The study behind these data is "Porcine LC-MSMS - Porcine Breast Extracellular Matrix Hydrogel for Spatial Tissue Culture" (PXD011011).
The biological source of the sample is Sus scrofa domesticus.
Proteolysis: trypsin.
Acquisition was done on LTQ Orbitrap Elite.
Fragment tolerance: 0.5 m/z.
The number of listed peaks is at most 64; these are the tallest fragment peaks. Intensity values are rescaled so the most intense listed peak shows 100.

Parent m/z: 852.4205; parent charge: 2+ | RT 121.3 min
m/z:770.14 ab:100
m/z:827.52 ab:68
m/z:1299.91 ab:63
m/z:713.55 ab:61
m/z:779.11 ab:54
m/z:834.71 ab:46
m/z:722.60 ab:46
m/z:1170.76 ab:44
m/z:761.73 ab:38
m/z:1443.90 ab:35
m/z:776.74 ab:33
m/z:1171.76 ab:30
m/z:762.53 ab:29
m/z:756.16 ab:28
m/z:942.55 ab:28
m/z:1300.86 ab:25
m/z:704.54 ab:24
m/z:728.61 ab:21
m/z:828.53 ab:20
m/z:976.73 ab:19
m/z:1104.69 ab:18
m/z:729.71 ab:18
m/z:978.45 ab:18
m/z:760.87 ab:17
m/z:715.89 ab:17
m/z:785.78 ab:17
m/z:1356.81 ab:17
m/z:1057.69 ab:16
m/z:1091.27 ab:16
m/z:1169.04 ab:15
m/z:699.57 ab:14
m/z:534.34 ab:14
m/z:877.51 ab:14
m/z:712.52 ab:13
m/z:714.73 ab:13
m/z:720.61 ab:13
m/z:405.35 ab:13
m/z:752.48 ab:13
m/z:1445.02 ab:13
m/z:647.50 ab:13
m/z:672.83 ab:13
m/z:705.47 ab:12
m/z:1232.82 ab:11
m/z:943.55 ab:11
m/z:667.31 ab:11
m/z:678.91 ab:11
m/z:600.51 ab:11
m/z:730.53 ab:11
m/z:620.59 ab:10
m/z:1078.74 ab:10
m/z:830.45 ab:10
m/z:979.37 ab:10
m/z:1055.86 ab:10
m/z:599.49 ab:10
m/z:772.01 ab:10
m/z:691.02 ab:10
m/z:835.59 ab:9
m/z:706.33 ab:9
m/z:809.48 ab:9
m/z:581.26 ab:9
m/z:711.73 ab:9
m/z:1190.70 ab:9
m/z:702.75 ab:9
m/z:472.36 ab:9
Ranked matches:
  TKLEQQVDDLEGSLE [99%]
Modifications: none
Chemical formula: C71H118N18O30
Monoisotopic mass: 1702.8261 Da
Precursor mass error: +0.2 ppm
Bonds covered: 11 of 14
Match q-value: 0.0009
Precursor neutral mass: 1702.826 Da
Order taken from the database: T1-E4
Annotation: {"405.35": "y4", "534.34": "y5", "647.50": "y6", "762.53": "y7", "877.51": "y8", "976.73": "y9", "1104.69": "y10", "1232.82": "y11", "472.36": "b4", "600.51": "b5", "728.61": "b6", "827.52": "b7", "942.55": "b8", "1057.69": "b9", "1170.76": "b10", "1299.91": "b11", "1356.81": "b12", "1443.90": "b13", "722.60": "b13++", "779.11": "b14++", "828.53": "b7 isotope", "943.55": "b8 isotope", "1171.76": "b10 isotope", "1300.86": "b11 isotope", "1445.02": "b13 isotope"}